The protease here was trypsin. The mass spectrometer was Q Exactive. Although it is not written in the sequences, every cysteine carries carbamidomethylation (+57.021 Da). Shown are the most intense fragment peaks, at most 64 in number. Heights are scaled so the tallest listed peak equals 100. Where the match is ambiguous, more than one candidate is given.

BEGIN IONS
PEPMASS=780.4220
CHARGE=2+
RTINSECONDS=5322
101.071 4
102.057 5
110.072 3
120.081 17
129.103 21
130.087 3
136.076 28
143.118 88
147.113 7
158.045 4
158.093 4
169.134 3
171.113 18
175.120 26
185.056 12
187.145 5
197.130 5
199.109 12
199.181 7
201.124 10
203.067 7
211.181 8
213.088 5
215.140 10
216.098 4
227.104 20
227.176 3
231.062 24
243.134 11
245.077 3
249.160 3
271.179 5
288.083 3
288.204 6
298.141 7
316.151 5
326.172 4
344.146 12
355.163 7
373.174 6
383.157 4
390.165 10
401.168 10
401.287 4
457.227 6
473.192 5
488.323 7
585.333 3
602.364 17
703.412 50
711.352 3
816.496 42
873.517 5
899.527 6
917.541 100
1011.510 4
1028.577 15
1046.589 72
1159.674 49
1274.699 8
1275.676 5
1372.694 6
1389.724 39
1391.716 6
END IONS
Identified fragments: 102.057 -> imm. E; 143.118 -> a2; 158.093 -> y1-NH3; 171.113 -> b2; 175.120 -> y1; 187.145 -> internal-TL-CO; 197.130 -> internal-TL-H2O; 199.181 -> internal-LL-CO; 201.124 -> internal-SL; 203.067 -> internal-N(deam)D-CO; 215.140 -> internal-TL; 216.098 -> internal-TN; 227.176 -> internal-LL; 231.062 -> internal-N(deam)D; 243.134 -> internal-LE; 271.179 -> y2-NH3; 288.204 -> y2; 344.146 -> internal-IN(deam)D; 373.174 -> a4; 383.157 -> b4-H2O; 401.168 -> b4; 401.287 -> y3; 457.227 -> internal-IN(deam)DL; 473.192 -> internal-N(deam)DLE; 488.323 -> y4; 585.333 -> y5-NH3; 602.364 -> y5; 703.412 -> y6; 816.496 -> y7; 899.527 -> y8-H2O; 917.541 -> y8; 1028.577 -> y9-H2O; 1046.589 -> y9; 1159.674 -> y10; 1274.699 -> y11; 1372.694 -> y12-NH3; 1389.724 -> y12
Plausible peptides:
* GIN(deam)DLETLTNSLLR: 98%
Modifications: deamidation on N3
Precursor mass error: +5.9 ppm
Intensity explained: 77%
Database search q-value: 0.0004
Protein: Cytoplasmic filament protein A (HMPREF9195_01618, A0AA87TEN0)
Position in protein: 158-171
Order taken from the database: G1-I2